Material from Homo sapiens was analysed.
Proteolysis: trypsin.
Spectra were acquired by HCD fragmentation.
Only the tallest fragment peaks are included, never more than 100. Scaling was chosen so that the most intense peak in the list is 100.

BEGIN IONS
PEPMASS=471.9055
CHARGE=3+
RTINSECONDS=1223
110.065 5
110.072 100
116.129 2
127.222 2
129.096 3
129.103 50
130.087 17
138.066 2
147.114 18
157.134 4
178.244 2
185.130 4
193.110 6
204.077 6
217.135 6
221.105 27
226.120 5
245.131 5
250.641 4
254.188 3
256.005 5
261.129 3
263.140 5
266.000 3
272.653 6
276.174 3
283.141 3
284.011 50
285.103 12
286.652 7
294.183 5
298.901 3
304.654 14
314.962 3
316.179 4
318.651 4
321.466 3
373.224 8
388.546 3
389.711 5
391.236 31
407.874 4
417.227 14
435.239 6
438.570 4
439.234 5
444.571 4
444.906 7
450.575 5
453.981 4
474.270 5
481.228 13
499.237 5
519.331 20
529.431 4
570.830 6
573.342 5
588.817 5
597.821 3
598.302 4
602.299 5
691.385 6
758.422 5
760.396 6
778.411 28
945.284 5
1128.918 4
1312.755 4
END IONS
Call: HM[+15.9949]LTHSGDKPFK
Assignment confidence: 0.99
Monoisotopic mass: 1412.6871 Da | Precursor error: +5.4 ppm | Matched intensity: 61% | Bond coverage: 8 of 11 | Source protein: Zinc finger protein AEBP2 (AEBP2, Q6ZN18) | Observed mass: 1412.695 Da | Residues whose order the peaks leave open: H1-M2, L3-T4, G7-D8
Annotation:
| m/z | ion |
|---|---|
| 110.072 | imm(H) |
| 129.103 | y1-H2O |
| 391.236 | y3 |
| 778.411 | y7 |
| 221.105 | b2-CH4SO |
| 519.331 | y4 |
| 147.114 | y1 |
| 130.087 | y1-NH3 |
| 481.228 | b4-H2O |
| 285.103 | b2 |
| 373.224 | y3-H2O |
| 217.135 | int PF-CO |
| 760.396 | y7-H2O |
| 435.239 | b4-CH4SO |
| 691.385 | y6 |
| 245.131 | int PF |
| 294.183 | y2 |
| 499.237 | b4 |
| 450.575 | parent-CH4SO 3+ |
| 389.711 | y7 2+ |
| 439.234 | int LTHS |
| 318.651 | b5 2+ |
| 261.129 | int M[+15.9949]L |
| 276.174 | y2-H2O |